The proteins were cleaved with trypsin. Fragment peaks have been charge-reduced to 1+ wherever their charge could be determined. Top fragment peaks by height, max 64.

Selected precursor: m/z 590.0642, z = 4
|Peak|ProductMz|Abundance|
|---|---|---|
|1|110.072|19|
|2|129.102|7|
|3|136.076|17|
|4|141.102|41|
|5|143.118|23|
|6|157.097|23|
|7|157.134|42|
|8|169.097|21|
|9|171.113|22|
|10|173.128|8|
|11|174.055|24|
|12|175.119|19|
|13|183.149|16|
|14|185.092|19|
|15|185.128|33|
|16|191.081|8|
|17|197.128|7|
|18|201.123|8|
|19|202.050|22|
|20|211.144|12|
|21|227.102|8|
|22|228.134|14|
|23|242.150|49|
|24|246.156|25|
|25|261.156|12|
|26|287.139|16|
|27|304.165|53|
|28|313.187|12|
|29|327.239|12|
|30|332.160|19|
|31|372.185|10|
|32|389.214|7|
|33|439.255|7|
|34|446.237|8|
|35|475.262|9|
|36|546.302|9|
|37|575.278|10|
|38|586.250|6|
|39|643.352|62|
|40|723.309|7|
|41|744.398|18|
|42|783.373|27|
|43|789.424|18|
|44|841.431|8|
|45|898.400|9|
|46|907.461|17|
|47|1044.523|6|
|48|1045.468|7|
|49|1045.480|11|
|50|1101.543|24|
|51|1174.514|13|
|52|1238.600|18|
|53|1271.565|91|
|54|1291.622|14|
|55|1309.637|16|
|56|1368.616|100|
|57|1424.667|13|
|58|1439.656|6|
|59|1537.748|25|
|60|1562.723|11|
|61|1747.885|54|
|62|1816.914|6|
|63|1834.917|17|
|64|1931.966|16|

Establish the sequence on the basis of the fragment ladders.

For precursor m/z 590.0642 and charge 4+: neutral mass 2356.228 Da.

y series from the C-terminal end, starting value H2O + H+ (19.018):
y1 175.119: +156.101 = R
y 475.262: +300.143 = a gap (residues unknown)
y 546.302: +71.040 = A
y 643.352: +97.050 = P
y 744.398: +101.046 = T
y 907.461: +163.063 = Y
y 1044.523: +137.062 = H
y 1101.543: +57.020 = G
y 1238.600: +137.057 = H
y 1309.637: +71.037 = A
y 1424.667: +115.030 = D
y 1537.748: +113.081 = L/I
y 1747.885: +210.137 = perhaps L/I + P (order unknown)
y 1834.917: +87.032 = S
y 1931.966: +97.049 = P
From the final y ion to the whole peptide (MH+): 425.27 = a gap (residues unknown)

Beginning at a proton (1.007), read the b ions from the N-terminus:
b2 185.128: +184.121 = perhaps A + L/I (order unknown)
b3 242.150: +57.022 = G

Joining the ladders at b 242.150 and y 1931.966: 184.13 = perhaps A + L/I (order unknown)

These steps get as far as [184.121]G[184.13]PS[210.137]LDAHGHYTPA[300.143]R, leaving the gaps open. L is written for L/I.

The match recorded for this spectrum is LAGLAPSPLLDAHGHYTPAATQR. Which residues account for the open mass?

184.121 = LA (calculated 184.121)
184.13 = LA (calculated 184.121)
210.137 = PL (calculated 210.137)
300.143 = ATQ (calculated 300.143)
Whole peptide: calculated 2356.229 Da, measured 2356.228.

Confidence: 0.99
What each peak is: 110.072 [imm(H)], 136.076 [imm(Y)], 157.134 [a2], 175.119 [y1], 185.128 [b2], 242.150 [b3], 313.187 [int(AGLA)], 372.185 [int(AATQ)], 439.255 [int(PLLD)], 475.262 [y4], 546.302 [y5], 643.352 [y6], 744.398 [y7], 907.461 [y8], 1044.523 [y9], 1101.543 [y10], 1238.600 [y11], 1291.622 [y12-H2O], 1309.637 [y12], 1424.667 [y13], 1537.748 [y14], 1747.885 [y16], 1816.914 [y17-H2O], 1834.917 [y17], 1931.966 [y18]